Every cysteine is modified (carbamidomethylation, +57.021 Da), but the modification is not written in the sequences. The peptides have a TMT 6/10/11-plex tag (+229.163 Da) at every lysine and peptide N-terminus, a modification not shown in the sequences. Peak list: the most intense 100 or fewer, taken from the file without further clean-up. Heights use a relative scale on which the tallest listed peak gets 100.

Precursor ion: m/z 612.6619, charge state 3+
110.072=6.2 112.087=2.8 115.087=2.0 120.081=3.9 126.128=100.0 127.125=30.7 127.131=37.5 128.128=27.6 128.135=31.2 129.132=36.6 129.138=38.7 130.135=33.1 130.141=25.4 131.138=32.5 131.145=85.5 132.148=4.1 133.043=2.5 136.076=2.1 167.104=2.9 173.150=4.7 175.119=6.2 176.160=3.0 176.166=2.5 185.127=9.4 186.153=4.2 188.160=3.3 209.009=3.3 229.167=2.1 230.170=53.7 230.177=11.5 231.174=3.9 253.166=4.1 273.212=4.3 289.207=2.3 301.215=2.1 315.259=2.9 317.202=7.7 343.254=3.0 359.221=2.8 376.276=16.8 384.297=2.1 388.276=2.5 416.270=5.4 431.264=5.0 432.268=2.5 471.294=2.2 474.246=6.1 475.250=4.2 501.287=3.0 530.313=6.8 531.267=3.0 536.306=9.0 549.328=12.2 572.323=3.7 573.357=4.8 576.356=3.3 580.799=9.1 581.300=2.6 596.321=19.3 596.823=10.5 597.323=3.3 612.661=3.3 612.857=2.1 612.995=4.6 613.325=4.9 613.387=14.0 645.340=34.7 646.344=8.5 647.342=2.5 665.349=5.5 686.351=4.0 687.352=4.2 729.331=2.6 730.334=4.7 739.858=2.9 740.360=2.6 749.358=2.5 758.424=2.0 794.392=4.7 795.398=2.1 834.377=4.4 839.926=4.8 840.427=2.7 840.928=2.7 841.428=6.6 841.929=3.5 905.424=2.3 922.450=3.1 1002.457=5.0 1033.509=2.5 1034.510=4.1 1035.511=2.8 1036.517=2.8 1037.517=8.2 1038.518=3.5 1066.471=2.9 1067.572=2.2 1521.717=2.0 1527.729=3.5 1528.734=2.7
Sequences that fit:
- SVNDLRQEECK [0.99]
Modified residues: only the fixed ones; Chemical formula: C70[13C]8H132N20[15N]2O26S; Explained intensity: 74%; Backbone bonds with an ion: 10 of 10; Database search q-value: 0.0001; From protein: N-acetylgalactosaminyltransferase 7 (GALNT7, Q86SF2); Protein's organism: Homo sapiens; Stretches of unproven order: none
Identified fragments: 376.276: y1, 536.306: y2, 665.349: y3, 794.392: y4, 922.450: y5, 596.321: y7 2+, 317.202: b1, 416.270: b2, 530.313: b3, 645.340: b4, 758.424: b5, 647.342: y3-H2O, 905.424: y5-NH3, 531.267: y6-NH3 2+, 289.207: a1, 388.276: a2, 612.661: p 3+, 112.087: immonium R-NH3, 133.043: immonium C(cam), 230.170: whole tag, 126.128: tag reporter, 127.125: tag reporter, 127.131: tag reporter, 128.128: tag reporter, 128.135: tag reporter, 129.132: tag reporter, 129.138: tag reporter, 130.135: tag reporter, 130.141: tag reporter, 131.138: tag reporter, 131.145: tag reporter, 132.148: tag reporter iso1, 231.174: whole tag iso1, 596.823: y7 2+ iso1, 597.323: y7 2+ iso2, 612.995: p 3+ iso1, 613.325: p 3+ iso2, 646.344: b4 iso1, 795.398: y4 iso1

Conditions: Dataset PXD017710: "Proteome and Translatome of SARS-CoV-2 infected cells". Sample origin: Homo sapiens. Sample conditions: run type: fraction series; material: cells; fraction: 3. The proteins were cleaved with trypsin. Instrument: Q Exactive HF; fragmentation: HCD.